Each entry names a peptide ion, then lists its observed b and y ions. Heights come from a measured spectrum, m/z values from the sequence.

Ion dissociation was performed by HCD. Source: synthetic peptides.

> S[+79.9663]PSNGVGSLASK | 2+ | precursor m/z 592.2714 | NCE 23
<pre>
147.113/16 [y1+];
234.145/30 [y2+];
265.058/48 [b2+];
305.182/26 [y3+];
352.090/14 [b3+];
418.266/14 [y4+];
460.246/17 [y10++];
466.133/15 [b4+];
505.298/15 [y5+];
508.772/21 [y11++];
562.320/100 [y6+];
622.223/12 [b6+];
661.388/27 [y7+];
718.409/80 [y8+];
832.452/71 [y9+];
919.484/30 [y10+];
950.398/6 [b10+]
</pre>

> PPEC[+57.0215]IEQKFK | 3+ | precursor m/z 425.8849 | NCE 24
<pre>
147.113/6 [y1+];
195.113/1 [b2+];
275.671/5 [y4++];
294.181/8 [y2+];
324.155/2 [b3+];
340.192/2 [y5++];
422.276/7 [y3+];
476.750/3 [y7++];
484.186/25 [b4+];
541.271/4 [y8++];
550.335/15 [y4+];
565.271/6 [b9++];
589.797/100 [y9++];
597.270/17 [b5+];
679.377/15 [y5+];
726.313/11 [b6+];
792.461/2 [y6+];
854.371/3 [b7+];
952.492/5 [y7+];
1081.535/2 [y8+]
</pre>

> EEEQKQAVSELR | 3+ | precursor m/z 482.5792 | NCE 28
<pre>
175.119/3 [y1+];
252.642/4 [y4++];
259.092/3 [b2+];
288.203/19 [y2+];
302.177/3 [y5++];
417.246/10 [y3+];
422.196/2 [b7++];
465.772/8 [y8++];
504.278/100 [y4+];
529.801/2 [y9++];
594.323/6 [y10++];
603.346/27 [y5+];
658.844/3 [y11++];
674.383/16 [y6+];
772.347/1 [b6+];
802.442/5 [y7+];
843.384/4 [b7+];
930.537/1 [y8+]
</pre>

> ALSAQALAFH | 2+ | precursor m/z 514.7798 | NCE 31
<pre>
156.077/65 [y1+];
185.128/76 [b2+];
272.160/27 [b3+];
303.145/52 [y2+];
343.198/5 [b4+];
343.685/10 [y6++];
374.182/45 [y3+];
379.203/4 [y7++];
422.719/3 [y8++];
471.256/11 [b5+];
479.261/3 [y9++];
487.266/35 [y4+];
542.293/20 [b6+];
558.303/62 [y5+];
686.362/29 [y6+];
757.399/30 [y7+];
844.431/100 [y8+]
</pre>

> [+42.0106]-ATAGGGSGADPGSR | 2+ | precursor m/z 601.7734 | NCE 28
<pre>
175.119/3 [y1+];
215.103/20 [b2+];
286.140/24 [b3+];
319.172/2 [y3+];
343.161/21 [b4+];
400.183/13 [b5+];
416.225/100 [y4+];
430.696/1 [y10++];
457.204/11 [b6+];
459.207/2 [y11++];
494.726/5 [y12++];
531.252/10 [y5+];
544.236/3 [b7+];
545.250/5 [y13++];
602.289/51 [y6+];
659.311/24 [y7+];
746.343/14 [y8+];
803.364/18 [y9+];
860.386/26 [y10+];
917.407/53 [y11+];
988.444/5 [y12+]
</pre>

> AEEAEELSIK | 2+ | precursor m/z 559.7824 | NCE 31
<pre>
147.113/13 [y1+];
201.087/100 [b2+];
260.197/8 [y2+];
330.130/24 [b3+];
347.229/33 [y3+];
395.221/3 [y7++];
401.167/3 [b4+];
460.313/21 [y4+];
589.356/25 [y5+];
718.398/34 [y6+];
789.435/57 [y7+];
918.478/87 [y8+];
1047.520/3 [y9+]
</pre>

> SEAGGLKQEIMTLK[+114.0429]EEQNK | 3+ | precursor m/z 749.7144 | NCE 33
<pre>
147.113/20 [y1+];
217.082/100 [b2+];
261.156/36 [y2+];
288.119/17 [b3+];
345.140/3 [b4+];
386.203/9 [b8++];
389.214/21 [y3+];
402.162/7 [b5+];
445.222/16 [y6++];
450.725/11 [b9++];
501.764/12 [y7++];
507.267/8 [b10++];
515.246/15 [b6+];
518.257/41 [y4+];
552.288/8 [y8++];
617.808/5 [y9++];
623.311/4 [b12++];
643.341/11 [b7+];
647.299/77 [y5+];
771.400/22 [b8+];
866.949/5 [y13++];
889.437/87 [y6+];
900.442/94 [b9+];
923.491/4 [y14++];
980.512/11 [y16++];
1002.521/44 [y7+];
1013.526/55 [b10+];
1016.031/14 [y17++];
1103.569/54 [y8+];
1144.567/14 [b11+];
1234.610/33 [y9+];
1245.614/9 [b12+];
1347.694/6 [y10+];
1358.698/6 [b13+]
</pre>

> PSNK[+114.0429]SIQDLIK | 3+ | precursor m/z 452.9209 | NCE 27
<pre>
147.113/20 [y1+];
185.092/6 [b2+];
187.144/1 [y3++];
260.197/13 [y2+];
271.140/17 [b4++];
299.135/5 [b3+];
308.687/6 [y5++];
314.656/14 [b5++];
365.229/6 [y6++];
371.198/4 [b6++];
373.281/11 [y3+];
488.308/33 [y4+];
492.741/4 [b8++];
529.814/5 [y8++];
541.273/12 [b4+];
616.366/100 [y5+];
628.305/33 [b5+];
630.351/3 [y10++];
729.451/33 [y6+];
741.389/10 [b6+];
816.483/20 [y7+];
984.474/2 [b8+];
1097.559/2 [b9+]
</pre>

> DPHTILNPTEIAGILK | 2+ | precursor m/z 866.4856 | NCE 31
<pre>
147.113/24 [y1+];
260.197/49 [y2+];
350.146/35 [b3+];
373.281/9 [y3+];
430.302/32 [y4+];
444.732/5 [b8++];
451.194/29 [b4+];
501.340/34 [y5+];
559.777/7 [b10++];
564.278/9 [b5+];
614.424/21 [y6+];
677.362/20 [b6+];
743.466/8 [y7+];
760.446/68 [y14++];
791.405/16 [b7+];
808.972/70 [y15++];
844.514/5 [y8+];
941.567/100 [y9+];
1055.609/77 [y10+];
1118.548/10 [b10+];
1168.694/60 [y11+];
1281.778/46 [y12+];
1359.690/8 [b13+];
1382.825/57 [y13+];
1472.774/5 [b14+];
1519.884/5 [y14+]
</pre>

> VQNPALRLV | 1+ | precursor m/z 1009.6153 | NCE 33
<pre>
228.134/12 [b2+];
342.177/18 [b3+];
387.271/8 [y3+];
510.267/14 [b5+];
668.445/28 [y6+];
779.452/53 [b7+];
782.488/16 [y7+];
892.536/14 [b8+];
910.547/100 [y8+]
</pre>